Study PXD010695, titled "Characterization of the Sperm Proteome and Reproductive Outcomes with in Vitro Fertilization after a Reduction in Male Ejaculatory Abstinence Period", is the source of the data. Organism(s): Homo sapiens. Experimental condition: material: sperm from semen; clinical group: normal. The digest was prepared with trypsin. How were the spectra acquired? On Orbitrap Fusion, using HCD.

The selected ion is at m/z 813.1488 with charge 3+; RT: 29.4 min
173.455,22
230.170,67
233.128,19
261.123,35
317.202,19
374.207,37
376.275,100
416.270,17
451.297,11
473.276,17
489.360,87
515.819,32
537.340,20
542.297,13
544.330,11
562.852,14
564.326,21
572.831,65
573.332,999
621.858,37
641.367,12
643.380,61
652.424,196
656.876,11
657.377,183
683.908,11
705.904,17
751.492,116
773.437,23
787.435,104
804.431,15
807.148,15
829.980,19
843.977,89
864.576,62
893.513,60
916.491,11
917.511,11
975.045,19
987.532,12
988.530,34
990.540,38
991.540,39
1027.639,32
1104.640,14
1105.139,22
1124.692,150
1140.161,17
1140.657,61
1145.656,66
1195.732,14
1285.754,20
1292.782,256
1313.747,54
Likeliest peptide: [+229.1629]-SVQK[+229.1629]EDPAPYLVYLK[+229.1629]
Estimated probability: 0.99
Lower-ranked matches: none in contention
Explained intensity: 86%
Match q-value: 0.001
Protein: Probable inactive serine protease 37 (PRSS37, A4D1T9)
Protein positions: 20-34
Precursor neutral mass: 2436.425 Da
Peptide ends: one end was not made by the enzyme
Residues the ladder does not order: none
Fragment assignments: 376.275 -> y1; 489.360 -> y2; 652.424 -> y3; 751.492 -> y4; 864.576 -> y5; 1027.639 -> y6; 1124.692 -> y7; 562.852 -> y7 2+; 1195.732 -> y8; 1292.782 -> y9; 317.202 -> b1; 416.270 -> b2; 544.330 -> b3; 451.297 -> b4 2+; 515.819 -> b5 2+; 1145.656 -> b6; 573.332 -> b6 2+; 621.858 -> b7 2+; 1313.747 -> b8; 657.377 -> b8 2+; 705.904 -> b9 2+; 787.435 -> b10 2+; 843.977 -> b11 2+; 893.513 -> b12 2+; 975.045 -> b13 2+; 564.326 -> b6-H2O 2+; 1285.754 -> a8; 807.148 -> precursor-H2O 3+; 233.128 -> int(PY-CO); 261.123 -> int(PY); 374.207 -> int(PYL); 473.276 -> int(PYLV); 542.297 -> int(PAPYL); 641.367 -> int(PAPYLV); 230.170 -> whole tag